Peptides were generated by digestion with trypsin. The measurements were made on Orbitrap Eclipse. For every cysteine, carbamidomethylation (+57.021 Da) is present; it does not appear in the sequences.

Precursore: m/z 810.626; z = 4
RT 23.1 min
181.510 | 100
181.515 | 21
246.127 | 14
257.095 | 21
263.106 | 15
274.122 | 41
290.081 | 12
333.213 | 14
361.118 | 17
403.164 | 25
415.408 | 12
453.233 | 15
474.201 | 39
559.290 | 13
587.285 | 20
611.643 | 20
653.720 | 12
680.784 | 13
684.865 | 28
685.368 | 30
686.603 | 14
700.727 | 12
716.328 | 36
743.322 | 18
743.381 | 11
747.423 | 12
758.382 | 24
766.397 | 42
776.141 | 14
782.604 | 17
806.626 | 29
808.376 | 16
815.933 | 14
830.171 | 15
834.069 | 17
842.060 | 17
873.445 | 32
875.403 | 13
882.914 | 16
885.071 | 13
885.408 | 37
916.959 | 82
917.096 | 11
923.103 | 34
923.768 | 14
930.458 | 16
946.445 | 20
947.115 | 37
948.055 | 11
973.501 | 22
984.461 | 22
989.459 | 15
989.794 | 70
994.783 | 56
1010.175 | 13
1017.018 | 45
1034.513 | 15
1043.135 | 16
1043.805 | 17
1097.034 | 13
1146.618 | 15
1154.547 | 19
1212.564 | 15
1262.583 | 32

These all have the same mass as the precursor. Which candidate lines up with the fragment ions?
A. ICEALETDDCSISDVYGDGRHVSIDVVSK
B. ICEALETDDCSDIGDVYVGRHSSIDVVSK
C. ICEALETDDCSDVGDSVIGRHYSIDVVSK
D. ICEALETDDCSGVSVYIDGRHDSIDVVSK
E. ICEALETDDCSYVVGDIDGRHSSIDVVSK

Option A, ICEALETDDCSISDVYGDGRHVSIDVVSK. How many b and y ions does each candidate match? 23 for A, 17 for B, 17 for C, 17 for D and 17 for E.

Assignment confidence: 99%
Fragment annotation: 333.213 [y3], 747.423 [y7], 684.865 [y13(2+)], 766.397 [y14(2+)], 815.933 [y15(2+)], 873.445 [y16(2+)], 916.959 [y17(2+)], 611.643 [y17(3+)], 973.501 [y18(2+)], 1017.018 [y19(2+)], 1097.034 [y20(2+)], 1154.547 [y21(2+)], 808.376 [y22(3+)], 1262.583 [y23(2+)], 842.060 [y23(3+)], 885.071 [y24(3+)], 946.445 [y26(3+)], 989.459 [y27(3+)], 274.122 [b2], 403.164 [b3], 474.201 [b4], 587.285 [b5], 716.328 [b6], 246.127 [a2], 559.290 [a5], 290.081 [int. CE], 361.118 [int. CEA], 685.368 [y13(2+) isotope], 885.408 [y24(3+) isotope]